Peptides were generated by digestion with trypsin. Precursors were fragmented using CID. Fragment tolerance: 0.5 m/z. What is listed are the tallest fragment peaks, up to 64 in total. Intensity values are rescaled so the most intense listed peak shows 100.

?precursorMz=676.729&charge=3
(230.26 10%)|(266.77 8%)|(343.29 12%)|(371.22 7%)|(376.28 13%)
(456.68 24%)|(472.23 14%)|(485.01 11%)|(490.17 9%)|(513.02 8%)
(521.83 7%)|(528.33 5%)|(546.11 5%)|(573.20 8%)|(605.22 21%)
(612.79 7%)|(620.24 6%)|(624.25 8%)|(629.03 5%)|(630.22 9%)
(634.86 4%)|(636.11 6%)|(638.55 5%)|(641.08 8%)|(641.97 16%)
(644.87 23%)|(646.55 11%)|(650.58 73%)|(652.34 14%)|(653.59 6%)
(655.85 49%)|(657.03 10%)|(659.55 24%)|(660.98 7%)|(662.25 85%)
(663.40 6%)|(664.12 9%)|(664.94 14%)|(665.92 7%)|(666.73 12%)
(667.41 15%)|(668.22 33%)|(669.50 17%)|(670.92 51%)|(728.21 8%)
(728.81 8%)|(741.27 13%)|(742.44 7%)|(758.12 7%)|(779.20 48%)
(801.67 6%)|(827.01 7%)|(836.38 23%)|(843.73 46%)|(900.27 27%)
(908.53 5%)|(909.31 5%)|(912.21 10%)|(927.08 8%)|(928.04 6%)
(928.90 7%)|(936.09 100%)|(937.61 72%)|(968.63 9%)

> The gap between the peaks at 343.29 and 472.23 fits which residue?
The interval measures 128.94 and matches glutamate (E), residue mass 129.04.

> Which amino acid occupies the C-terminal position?
Lysine, written K.

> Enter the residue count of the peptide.
Number of residues: 14.

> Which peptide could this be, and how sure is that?
[+229.1629]-LETTPTTSPLPERK[+229.1629] (confidence 0.99)

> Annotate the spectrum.
  266.77 y2++
  343.29 b1
  376.28 y1
  472.23 b2
  485.01 y6++
  521.83 b8-H2O++
  528.33 y7++
  573.20 b3
  636.11 b10++
  670.92 prec-H2O+++
  728.81 y11++
  779.20 y12++
  827.01 b13++
  843.73 y13++
  968.63 y6

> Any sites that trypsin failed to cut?
Cleavage was missed after R13, for a total of 1.

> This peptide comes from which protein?
Leucine-rich repeat-containing protein 7 (Lrrc7, Q80TE7), residues 862 to 875.

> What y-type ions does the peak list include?
y1, y2, y6, y7, y11, y12 and y13.